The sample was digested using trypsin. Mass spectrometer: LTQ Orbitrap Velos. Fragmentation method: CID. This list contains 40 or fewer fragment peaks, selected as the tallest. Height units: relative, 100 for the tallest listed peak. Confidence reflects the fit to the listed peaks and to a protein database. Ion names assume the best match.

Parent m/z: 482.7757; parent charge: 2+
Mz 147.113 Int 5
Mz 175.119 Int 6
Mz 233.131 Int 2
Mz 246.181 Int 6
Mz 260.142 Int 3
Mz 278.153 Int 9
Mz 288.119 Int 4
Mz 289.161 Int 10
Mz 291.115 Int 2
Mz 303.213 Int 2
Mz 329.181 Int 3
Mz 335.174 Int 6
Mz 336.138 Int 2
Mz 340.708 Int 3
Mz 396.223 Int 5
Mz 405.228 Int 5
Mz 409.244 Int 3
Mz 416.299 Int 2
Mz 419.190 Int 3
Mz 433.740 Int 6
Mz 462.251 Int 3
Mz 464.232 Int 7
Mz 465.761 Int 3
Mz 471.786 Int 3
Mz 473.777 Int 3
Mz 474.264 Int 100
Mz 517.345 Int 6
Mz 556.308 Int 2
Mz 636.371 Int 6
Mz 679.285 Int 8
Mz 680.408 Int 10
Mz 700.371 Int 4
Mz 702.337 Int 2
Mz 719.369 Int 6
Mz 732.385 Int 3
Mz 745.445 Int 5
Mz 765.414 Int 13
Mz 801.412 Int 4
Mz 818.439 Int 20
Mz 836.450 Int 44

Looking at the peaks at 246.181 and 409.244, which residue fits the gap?
The peaks are 163.063 apart, matching tyrosine (Y) with residue mass 163.063.

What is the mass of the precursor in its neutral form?
By the relation M = (m/z − 1.00728) × 2, M is 963.537 Da.

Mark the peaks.
| m/z | ion |
|---|---|
| 147.11 | y1 |
| 246.18 | y2 |
| 409.24 | y3 |
| 636.37 | y5 |
| 765.41 | y6 |
| 836.45 | y7 |
| 329.18 | b3 |
| 556.31 | b5 |
| 719.37 | b6 |
| 818.44 | b7 |
| 801.41 | b7-NH3 |
| 474.26 | precursor-NH3^2 |

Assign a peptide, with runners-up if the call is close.
KAENLYVK
Certainty: 0.99
Alternatives: -

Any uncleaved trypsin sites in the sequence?
1, after K1.

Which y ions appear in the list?
y1, y2, y3, y5, y6 and y7.

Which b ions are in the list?
b3, b5, b6 and b7.